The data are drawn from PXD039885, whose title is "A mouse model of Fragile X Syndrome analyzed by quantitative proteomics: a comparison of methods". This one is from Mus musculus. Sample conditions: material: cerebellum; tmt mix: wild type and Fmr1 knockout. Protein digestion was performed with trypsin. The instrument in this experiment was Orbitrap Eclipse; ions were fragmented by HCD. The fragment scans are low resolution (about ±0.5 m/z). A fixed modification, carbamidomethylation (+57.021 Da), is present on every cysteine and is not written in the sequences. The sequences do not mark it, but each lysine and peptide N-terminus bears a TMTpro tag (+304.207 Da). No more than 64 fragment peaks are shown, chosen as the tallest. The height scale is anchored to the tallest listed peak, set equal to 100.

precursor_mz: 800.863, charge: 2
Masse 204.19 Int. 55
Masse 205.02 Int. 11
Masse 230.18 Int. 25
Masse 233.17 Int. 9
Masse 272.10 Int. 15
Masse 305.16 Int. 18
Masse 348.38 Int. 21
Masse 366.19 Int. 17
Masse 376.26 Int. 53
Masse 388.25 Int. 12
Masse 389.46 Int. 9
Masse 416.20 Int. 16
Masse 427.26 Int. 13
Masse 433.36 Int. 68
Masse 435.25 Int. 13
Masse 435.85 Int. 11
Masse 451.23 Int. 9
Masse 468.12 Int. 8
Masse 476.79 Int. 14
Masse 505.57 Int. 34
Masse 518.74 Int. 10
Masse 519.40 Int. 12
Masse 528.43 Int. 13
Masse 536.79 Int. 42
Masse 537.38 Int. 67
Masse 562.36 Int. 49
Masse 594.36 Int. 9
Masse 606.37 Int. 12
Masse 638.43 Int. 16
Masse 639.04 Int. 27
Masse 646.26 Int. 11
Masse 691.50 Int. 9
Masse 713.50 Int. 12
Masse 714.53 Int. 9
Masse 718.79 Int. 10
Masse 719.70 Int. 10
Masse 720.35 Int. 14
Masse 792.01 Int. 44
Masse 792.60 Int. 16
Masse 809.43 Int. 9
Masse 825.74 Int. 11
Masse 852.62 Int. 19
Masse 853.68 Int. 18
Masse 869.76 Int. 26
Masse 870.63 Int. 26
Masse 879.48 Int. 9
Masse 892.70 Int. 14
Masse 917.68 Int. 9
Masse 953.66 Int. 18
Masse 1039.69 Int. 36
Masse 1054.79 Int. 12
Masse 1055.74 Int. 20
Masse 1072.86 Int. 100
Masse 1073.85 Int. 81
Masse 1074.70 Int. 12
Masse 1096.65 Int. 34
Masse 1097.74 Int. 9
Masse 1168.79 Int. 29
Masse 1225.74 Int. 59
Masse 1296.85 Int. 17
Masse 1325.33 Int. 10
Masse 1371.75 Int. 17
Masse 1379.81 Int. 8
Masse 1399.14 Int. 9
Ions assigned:
a1	348.38
y4 or b1	376.26
y5	433.36
b2	505.57
y6	562.36
y7	691.50
p-H2O++	792.01
b5	809.43
y9	879.48
b6-H2O	892.70
y10 or b7	1039.69
y11	1096.65
y11 13C	1097.74
b8	1168.79
y12 or b9	1225.74
Rank 1: AEGCSTEEGSGGR, probability 99%
Molecular formula: C55[13C]7H102N18[15N]2O27S
Monoisotopic mass: 1599.7120 Da
Intensity explained: 33%
Protein match: Cleavage and polyadenylation specificity factor subunit 1 (Cpsf1, Q9EPU4)
Residues: 911-923
Residues the ladder does not order: A1-E2, G3-C4, G9-R13